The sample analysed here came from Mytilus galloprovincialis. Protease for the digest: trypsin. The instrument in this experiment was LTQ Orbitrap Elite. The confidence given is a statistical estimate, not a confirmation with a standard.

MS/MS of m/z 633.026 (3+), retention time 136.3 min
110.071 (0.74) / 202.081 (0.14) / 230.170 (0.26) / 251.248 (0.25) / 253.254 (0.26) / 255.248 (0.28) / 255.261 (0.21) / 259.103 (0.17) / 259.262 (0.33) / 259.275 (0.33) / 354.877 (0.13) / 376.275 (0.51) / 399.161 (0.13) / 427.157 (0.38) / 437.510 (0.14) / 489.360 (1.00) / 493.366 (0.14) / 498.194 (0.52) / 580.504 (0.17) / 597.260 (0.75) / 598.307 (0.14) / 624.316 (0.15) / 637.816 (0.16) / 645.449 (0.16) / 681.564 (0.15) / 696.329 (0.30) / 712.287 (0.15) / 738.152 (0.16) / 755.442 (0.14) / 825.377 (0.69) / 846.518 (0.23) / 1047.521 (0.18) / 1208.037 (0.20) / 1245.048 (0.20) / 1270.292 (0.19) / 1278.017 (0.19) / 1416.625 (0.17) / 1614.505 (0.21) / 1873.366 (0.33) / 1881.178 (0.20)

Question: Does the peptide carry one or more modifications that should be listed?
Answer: Yes, specifically a TMT 6/10/11-plex tag on K16.

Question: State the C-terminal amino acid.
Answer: It is lysine (K).

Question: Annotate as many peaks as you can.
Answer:
| m/z | ion |
|---|---|
| 376.275 | y1 +K(tmt) |
| 489.360 | y2 +I |
| 645.449 | y4 +GV |
| 846.518 | y6 +SN |
| 427.157 | b4 |
| 498.194 | b5 +A |
| 597.260 | b6 +V |
| 696.329 | b7 +V |
| 825.377 | b8 +E |
| 399.161 | a4 |
| 202.081 | int(SN) |
| 259.103 | int(SNG) |
| 110.071 | H immonium |
| 230.170 | tag ion |

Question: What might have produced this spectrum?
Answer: {"DSSHAVVELISNGVIK(tmt)": "99%"}

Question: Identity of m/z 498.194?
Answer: m/z 498.194 is b5: the first 5 residues (DSSHA), charge 1+.

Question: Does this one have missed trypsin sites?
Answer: No missed sites.